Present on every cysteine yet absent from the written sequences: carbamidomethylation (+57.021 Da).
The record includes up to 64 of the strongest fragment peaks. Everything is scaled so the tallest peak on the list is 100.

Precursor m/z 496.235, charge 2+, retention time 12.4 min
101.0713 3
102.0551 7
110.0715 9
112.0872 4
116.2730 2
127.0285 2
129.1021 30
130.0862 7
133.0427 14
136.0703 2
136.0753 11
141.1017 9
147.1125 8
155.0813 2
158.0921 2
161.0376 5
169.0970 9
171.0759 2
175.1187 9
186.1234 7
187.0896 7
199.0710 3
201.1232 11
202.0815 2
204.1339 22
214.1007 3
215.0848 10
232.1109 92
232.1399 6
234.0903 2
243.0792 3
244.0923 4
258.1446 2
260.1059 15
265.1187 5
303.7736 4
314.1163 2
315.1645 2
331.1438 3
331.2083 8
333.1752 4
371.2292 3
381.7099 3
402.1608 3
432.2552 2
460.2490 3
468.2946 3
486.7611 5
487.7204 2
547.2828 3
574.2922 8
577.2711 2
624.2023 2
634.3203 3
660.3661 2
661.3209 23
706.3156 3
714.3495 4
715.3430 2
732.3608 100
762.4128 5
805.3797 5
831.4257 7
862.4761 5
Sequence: CVASNEVGR (near certain)
Modifications: only the fixed ones; Molecular formula: C38H66N14O15S; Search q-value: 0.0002; From protein: Titin-like isoform X3 (LOC116288075, A0A6P8HDK5); Residues the ladder does not order: none
What each peak is:
101.0713 3 ?
102.0551 7 imm E
110.0715 9 ?
112.0872 4 imm R-NH3
116.2730 2 ?
127.0285 2 ?
129.1021 30 ?
130.0862 7 ?
133.0427 14 a(1)
136.0703 2 ?
136.0753 11 ?
141.1017 9 ?
147.1125 8 ?
155.0813 2 ?
158.0921 2 y(1)-NH3
161.0376 5 ?
169.0970 9 ?
171.0759 2 ?
175.1187 9 y(1)
186.1234 7 ?
187.0896 7 ?
199.0710 3 ?
201.1232 11 ?
202.0815 2 int. SN
204.1339 22 ?
214.1007 3 ?
215.0848 10 ?
232.1109 92 a(2)
232.1399 6 y(2)
234.0903 2 ?
243.0792 3 ?
244.0923 4 int. NE
258.1446 2 int. VAS
260.1059 15 b(2)
265.1187 5 ?
303.7736 4 ?
314.1163 2 ?
315.1645 2 ?
331.1438 3 b(3)
331.2083 8 y(3)
333.1752 4 ?
371.2292 3 ?
381.7099 3 ?
402.1608 3 int. ASNE
432.2552 2 ?
460.2490 3 y(4)
468.2946 3 ?
486.7611 5 ?
487.7204 2 precursor-NH3^2+
547.2828 3 ?
574.2922 8 y(5)
577.2711 2 ?
624.2023 2 ?
634.3203 3 ?
660.3661 2 ?
661.3209 23 y(6)
706.3156 3 ?
714.3495 4 y(7)-H2O
715.3430 2 ?
732.3608 100 y(7)
762.4128 5 ?
805.3797 5 ?
831.4257 7 y(8)
862.4761 5 ?

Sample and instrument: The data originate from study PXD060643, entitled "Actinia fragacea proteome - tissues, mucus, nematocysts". Material from Actinia fragacea was analysed. enzyme=trypsin. Note that the instrument was Q Exactive HF.